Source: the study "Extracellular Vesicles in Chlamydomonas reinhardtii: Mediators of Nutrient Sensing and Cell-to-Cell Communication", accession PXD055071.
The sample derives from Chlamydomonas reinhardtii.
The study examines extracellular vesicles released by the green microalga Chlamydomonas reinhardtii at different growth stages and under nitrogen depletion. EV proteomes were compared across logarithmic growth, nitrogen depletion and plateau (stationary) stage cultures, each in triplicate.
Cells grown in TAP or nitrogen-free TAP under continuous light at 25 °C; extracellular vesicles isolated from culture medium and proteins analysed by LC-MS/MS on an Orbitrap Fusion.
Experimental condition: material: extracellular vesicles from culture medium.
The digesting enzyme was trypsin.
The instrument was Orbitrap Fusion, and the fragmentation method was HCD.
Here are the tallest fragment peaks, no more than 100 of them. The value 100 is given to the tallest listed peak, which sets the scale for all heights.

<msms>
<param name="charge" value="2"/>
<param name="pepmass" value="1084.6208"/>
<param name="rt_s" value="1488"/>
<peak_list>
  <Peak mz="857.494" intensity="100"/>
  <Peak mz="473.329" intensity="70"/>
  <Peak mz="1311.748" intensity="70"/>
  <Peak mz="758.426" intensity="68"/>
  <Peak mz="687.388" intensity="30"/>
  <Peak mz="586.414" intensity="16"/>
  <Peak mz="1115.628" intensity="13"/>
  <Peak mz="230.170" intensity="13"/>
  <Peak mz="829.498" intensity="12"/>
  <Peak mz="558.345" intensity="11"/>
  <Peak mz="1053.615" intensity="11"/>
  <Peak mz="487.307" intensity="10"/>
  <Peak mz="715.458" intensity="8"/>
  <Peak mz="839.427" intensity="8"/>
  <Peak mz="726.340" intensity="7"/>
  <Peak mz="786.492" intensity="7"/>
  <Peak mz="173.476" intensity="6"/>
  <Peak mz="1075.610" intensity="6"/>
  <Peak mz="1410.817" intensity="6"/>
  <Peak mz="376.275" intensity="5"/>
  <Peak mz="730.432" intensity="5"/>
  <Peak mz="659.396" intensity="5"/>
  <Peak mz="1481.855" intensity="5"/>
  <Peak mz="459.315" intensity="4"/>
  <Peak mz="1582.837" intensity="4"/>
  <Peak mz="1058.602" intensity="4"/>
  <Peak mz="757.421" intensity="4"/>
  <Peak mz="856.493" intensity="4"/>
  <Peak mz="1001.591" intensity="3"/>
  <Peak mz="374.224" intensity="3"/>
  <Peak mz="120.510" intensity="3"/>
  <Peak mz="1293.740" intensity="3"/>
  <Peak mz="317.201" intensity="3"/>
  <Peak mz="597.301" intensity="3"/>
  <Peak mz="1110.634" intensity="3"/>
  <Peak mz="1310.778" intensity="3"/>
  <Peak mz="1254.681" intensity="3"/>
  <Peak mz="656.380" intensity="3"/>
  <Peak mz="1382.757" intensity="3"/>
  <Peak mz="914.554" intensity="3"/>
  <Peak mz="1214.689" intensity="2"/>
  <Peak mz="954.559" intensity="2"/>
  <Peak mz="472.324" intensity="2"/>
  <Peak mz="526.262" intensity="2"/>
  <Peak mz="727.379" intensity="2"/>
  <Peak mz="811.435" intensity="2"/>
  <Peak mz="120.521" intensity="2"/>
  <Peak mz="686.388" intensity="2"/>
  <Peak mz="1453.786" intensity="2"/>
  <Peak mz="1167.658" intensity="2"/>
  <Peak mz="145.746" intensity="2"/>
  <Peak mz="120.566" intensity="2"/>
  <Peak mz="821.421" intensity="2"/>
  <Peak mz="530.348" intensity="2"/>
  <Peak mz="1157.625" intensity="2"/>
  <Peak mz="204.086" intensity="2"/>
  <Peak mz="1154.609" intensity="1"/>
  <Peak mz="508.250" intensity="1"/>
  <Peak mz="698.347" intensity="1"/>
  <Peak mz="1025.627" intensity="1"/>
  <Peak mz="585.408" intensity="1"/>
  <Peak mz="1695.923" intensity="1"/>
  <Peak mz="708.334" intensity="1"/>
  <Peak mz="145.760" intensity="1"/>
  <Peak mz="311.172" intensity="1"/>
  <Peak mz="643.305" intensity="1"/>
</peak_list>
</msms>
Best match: [+229.1629]-SGLAEAVPVGGSQAELPK[+229.1629]
Est. probability: 99%
Elemental formula: C90[13C]8H164N22[15N]2O30; Bond coverage: 17 of 17; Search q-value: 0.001; Taxon: Chlamydomonas reinhardtii; Stretches of unproven order: none
Fragment assignments: 230.170 is tag ion; 311.172 is PVGG internal; 317.201 is b1; 374.224 is b2; 376.275 is y1; 459.315 is a3; 473.329 is y2; 487.307 is b3; 526.262 is PVGGSQ internal; 530.348 is a4; 558.345 is b4; 586.414 is y3; 656.380 is y11++; 659.396 is a5; 687.388 is b5; 715.458 is y4; 730.432 is a6; 758.426 is b6; 786.492 is y5; 829.498 is a7; 857.494 is b7; 914.554 is y6; 1001.591 is y7; 1025.627 is a9; 1053.615 is b9; 1058.602 is y8; 1075.610 is precursor-H2O++; 1110.634 is b10; 1115.628 is y9; 1167.658 is b11; 1214.689 is y10; 1254.681 is b12; 1293.740 is y11-H2O; 1311.748 is y11; 1382.757 is b13; 1410.817 is y12; 1453.786 is b14; 1481.855 is y13; 1582.837 is b15; 1695.923 is b16